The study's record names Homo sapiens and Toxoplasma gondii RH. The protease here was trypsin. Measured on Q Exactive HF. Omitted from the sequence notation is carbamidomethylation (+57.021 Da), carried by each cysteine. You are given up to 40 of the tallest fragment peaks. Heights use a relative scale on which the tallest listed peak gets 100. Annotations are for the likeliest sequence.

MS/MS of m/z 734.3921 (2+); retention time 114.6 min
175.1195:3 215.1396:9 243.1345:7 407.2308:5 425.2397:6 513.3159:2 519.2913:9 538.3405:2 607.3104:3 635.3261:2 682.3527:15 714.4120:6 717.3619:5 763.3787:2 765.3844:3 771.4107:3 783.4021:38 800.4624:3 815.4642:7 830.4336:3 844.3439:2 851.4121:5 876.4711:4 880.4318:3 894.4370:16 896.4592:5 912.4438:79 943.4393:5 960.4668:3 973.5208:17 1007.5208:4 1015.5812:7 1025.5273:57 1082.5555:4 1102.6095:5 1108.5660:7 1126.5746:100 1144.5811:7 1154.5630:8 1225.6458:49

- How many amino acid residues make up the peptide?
  Residues: 13.

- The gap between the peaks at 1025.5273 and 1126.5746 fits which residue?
  The gap equals 101.0473 and corresponds to threonine (T), which has a residue mass of 101.0477.

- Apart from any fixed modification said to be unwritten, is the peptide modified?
  Modifications to report: none.

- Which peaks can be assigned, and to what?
  1126.5746 -> y10; 912.4438 -> y8; 1025.5273 -> y9; 1225.6458 -> y11; 783.4021 -> y7; 894.4370 -> y8-H2O; 682.3527 -> y6; 215.1396 -> a2; 519.2913 -> y5; 1108.5660 -> y10-H2O; 243.1345 -> b2; 425.2397 -> b4-H2O; 1007.5208 -> y9-H2O; 175.1195 -> y1; 765.3844 -> y7-H2O

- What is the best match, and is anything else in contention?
  EIVTLETYGSLSR (high)
Probably mixed in: FGCSSITPELISR [z=2] - 714.4120 -> y6; 815.4642 -> y7; 1015.5812 -> y9; 1102.6095 -> y10